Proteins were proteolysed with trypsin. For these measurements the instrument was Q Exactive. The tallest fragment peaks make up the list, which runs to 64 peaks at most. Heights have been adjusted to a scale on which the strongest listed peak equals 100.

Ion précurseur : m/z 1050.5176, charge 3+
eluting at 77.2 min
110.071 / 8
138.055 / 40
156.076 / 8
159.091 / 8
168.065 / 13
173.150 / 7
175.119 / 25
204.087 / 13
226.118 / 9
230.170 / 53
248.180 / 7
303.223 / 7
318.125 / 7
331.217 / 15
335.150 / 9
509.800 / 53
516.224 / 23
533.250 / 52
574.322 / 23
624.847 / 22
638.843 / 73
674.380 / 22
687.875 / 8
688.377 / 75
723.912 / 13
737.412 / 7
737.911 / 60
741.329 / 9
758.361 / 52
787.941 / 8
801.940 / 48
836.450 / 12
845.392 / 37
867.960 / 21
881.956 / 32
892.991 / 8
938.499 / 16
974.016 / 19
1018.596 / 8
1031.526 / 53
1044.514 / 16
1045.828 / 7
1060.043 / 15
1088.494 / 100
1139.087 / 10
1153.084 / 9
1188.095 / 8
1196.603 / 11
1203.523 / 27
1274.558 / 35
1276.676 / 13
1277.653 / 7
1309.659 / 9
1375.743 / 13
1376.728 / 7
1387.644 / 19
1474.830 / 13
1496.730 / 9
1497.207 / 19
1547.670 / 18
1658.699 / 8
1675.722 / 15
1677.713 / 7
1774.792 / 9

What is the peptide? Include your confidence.
- [TMT6plex]-TTGGK[TMT6plex]DEEVVQC[Carbamidomethyl]LADGWSPQPTC[Carbamidomethyl]R: 0.99

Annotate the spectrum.
- 1088.494: y9
- 688.377: b9++
- 638.843: b8++
- 737.911: b10++
- 509.800: b6++
- 1031.526: b15++
- 230.170: tag ion
- 758.361: y6
- 533.250: y4
- 801.940: b11++
- 845.392: y7
- 1274.558: y11
- 881.956: b12++
- 1203.523: y10
- 175.119: y1
- 574.322: b7++
- 516.224: y4-NH3
- 974.016: b14++
- 1387.644: y12
- 1547.670: y13
- 1044.514: precursor-H2O+++
- 938.499: b13++
- 331.217: b1
- 1060.043: b16++
- 1675.722: y14
- 1375.743: b9
- 1276.676: b8
- 1196.603: b18++
- 226.118: int. PQ
- 335.150: y2
- 1774.792: y15
- 1153.084: b17++
- 741.329: y6-NH3
- 1018.596: b6
- 1658.699: y14-NH3
- 159.091: immonium W
- 318.125: y2-NH3
- 303.223: a1

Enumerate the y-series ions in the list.
y1, y2, y4, y6, y7, y9, y10, y11, y12, y13, y14 and y15.

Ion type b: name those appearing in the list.
b1, b6, b7, b8, b9, b10, b11, b12, b13, b14, b15, b16, b17 and b18.